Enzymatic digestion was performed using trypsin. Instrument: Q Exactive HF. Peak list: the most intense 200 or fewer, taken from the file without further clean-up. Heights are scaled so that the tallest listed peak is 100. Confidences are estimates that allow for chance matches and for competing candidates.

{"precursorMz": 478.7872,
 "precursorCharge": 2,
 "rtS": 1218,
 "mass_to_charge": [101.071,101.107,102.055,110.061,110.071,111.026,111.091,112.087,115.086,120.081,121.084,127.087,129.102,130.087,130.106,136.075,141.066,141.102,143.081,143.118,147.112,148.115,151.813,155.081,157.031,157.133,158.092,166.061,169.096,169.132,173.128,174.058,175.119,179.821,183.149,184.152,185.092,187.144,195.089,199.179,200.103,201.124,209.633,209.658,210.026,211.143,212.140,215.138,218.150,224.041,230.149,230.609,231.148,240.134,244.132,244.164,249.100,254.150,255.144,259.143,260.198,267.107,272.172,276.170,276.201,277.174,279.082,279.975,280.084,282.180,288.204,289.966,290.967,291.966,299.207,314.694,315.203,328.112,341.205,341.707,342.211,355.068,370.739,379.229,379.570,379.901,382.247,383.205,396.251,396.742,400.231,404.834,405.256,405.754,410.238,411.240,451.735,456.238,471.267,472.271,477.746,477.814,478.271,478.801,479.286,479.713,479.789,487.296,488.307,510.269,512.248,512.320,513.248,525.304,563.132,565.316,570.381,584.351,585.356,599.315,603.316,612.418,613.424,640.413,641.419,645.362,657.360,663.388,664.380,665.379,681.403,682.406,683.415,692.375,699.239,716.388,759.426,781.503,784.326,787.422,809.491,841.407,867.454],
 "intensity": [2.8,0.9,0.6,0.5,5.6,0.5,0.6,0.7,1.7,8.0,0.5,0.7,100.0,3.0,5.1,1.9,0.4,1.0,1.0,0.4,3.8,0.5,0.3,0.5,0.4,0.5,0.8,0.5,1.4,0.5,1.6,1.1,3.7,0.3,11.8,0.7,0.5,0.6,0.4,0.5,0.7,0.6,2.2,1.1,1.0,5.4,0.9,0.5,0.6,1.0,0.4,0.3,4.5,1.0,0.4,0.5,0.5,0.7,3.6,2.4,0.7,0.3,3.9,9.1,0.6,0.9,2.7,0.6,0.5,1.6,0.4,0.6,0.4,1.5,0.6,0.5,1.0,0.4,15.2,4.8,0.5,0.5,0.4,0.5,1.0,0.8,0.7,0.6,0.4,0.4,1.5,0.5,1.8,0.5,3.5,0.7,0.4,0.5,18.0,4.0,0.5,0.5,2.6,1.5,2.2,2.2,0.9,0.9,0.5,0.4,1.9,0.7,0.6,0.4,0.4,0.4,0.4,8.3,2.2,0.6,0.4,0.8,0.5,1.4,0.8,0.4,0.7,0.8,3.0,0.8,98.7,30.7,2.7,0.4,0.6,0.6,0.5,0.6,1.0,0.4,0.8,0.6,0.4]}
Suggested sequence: FKPIAQPR [high]
Modifications: none | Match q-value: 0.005 | Peptide ends: one end was not made by the enzyme | Order not shown by the fragments: none
Interpreted peaks: 175.119 (y1) | 272.172 (y2) | 400.231 (y3) | 471.267 (y4) | 584.351 (y5) | 681.403 (y6) | 341.205 (y6++) | 809.491 (y7) | 405.256 (y7++) | 276.170 (b2) | 158.092 (y1-NH3) | 255.144 (y2-NH3) | 383.205 (y3-NH3) | 664.380 (y6-NH3) | 396.742 (y7-NH3++) | 259.143 (b2-NH3) | 183.149 (internal PI-CO) | 200.103 (internal AQ) | 211.143 (internal PI) | 282.180 (internal PIA) | 410.238 (internal PIAQ) | 101.071 (Q immonium) | 101.107 (K immonium) | 112.087 (R-NH3 immonium) | 120.081 (F immonium) | 121.084 (F immonium isotope) | 184.152 (internal PI-CO isotope) | 277.174 (b2 isotope) | 341.707 (y6++ isotope) | 342.211 (y6++ 2nd isotope) | 405.754 (y7++ isotope) | 411.240 (internal PIAQ isotope) | 472.271 (y4 isotope) | 585.356 (y5 isotope) | 665.379 (y6-NH3 isotope) | 682.406 (y6 isotope) | 683.415 (y6 2nd isotope)